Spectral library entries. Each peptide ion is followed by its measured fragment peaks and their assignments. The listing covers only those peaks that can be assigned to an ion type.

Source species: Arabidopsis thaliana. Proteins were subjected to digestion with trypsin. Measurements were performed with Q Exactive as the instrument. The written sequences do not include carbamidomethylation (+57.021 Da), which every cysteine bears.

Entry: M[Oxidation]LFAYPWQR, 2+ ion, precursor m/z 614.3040
569.284 110 y4-NH3+
586.311 427 y4+
749.377 288 y5+
820.413 571 y6+
967.480 999 y7+
Confidence: secure

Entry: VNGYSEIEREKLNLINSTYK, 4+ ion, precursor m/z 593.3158
310.177 60 y2+
335.137 50 int(NGY)
498.263 51 y4+
543.290 38 int(EREK)
612.298 198 y5+
617.346 41 y15+++
646.355 276 y16+++
700.703 125 y17+++
708.369 37 y6-NH3+
719.717 437 y18+++
725.389 219 y6+
739.924 73 y12++
757.733 200 y19+++
795.936 44 y13-NH3++
804.443 150 y13++
838.467 128 y7+
852.474 48 y14-NH3++
860.983 217 y14++
916.507 69 y15-H2O++
925.510 232 y15++
952.514 257 y8+
960.514 171 y16-NH3++
969.025 999 y16++
1050.557 138 y17++
1065.600 124 y9+
1079.068 104 y18++
Confidence: secure